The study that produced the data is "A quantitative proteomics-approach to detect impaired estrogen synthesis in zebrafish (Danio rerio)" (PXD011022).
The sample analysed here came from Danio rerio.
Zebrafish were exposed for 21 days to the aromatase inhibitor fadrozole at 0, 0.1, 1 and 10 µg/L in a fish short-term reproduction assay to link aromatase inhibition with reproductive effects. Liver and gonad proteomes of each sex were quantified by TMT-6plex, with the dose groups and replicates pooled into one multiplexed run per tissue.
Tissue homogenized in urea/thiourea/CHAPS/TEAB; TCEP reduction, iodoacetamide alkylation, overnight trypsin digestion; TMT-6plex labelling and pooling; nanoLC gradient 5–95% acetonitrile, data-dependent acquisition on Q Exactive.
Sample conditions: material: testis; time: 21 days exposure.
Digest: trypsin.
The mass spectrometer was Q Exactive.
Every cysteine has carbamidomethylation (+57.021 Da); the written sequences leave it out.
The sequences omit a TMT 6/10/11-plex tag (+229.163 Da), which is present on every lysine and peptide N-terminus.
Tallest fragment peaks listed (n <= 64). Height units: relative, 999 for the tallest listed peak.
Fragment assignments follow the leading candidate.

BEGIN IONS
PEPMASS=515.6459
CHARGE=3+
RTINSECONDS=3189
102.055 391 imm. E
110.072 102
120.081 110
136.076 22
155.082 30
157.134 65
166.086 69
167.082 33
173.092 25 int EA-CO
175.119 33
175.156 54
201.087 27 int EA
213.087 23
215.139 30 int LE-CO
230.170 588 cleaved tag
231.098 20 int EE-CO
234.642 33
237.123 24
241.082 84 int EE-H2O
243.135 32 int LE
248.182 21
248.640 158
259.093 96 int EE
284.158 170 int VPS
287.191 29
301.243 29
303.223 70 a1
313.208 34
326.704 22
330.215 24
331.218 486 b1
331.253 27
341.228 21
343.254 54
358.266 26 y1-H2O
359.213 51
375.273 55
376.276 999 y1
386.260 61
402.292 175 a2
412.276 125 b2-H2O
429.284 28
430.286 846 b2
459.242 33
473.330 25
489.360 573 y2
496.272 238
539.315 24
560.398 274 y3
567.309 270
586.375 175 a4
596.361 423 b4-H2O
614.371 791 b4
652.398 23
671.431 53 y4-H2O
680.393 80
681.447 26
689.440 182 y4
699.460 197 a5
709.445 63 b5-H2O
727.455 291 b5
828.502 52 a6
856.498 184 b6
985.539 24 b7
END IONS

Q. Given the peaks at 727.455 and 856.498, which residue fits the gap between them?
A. The match is glutamate (E): gap 129.043, residue mass 129.043.

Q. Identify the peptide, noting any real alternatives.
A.
- TVPSLEEALK (99%)

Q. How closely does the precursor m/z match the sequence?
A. The theoretical value, m/z 515.6482, yields a relative error of -4.4 ppm.